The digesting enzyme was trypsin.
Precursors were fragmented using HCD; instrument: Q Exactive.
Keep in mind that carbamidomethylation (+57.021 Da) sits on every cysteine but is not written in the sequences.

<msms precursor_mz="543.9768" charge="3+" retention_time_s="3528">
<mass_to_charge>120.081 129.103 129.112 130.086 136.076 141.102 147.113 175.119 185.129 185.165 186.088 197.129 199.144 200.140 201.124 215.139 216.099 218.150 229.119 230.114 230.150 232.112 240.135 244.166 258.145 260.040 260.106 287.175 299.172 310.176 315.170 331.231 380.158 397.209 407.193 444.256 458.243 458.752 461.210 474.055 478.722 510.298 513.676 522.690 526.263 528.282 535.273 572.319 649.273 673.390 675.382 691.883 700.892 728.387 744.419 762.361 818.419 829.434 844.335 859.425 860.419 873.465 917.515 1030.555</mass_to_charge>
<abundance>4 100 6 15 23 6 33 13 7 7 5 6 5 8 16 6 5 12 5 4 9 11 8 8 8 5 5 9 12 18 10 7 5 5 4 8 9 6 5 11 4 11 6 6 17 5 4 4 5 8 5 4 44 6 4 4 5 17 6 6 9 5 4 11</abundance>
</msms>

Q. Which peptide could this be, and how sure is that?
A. TKGTVINDKDQVLAK, probability 0.99

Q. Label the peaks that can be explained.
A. 129.103 is y1-H2O; 130.086 is y1-NH3; 147.113 is y1; 200.140 is y2-H2O; 201.124 is y2-NH3; 218.150 is y2; 230.150 is b2; 240.135 is int GTV-H2O; 258.145 is int GTV; 287.175 is b3; 331.231 is y3; 458.752 is y8^2; 510.298 is y14^3; 572.319 is y10^2; 673.390 is y6; 691.883 is y13-H2O^2; 700.892 is y13^2; 829.434 is b8; 1030.555 is y9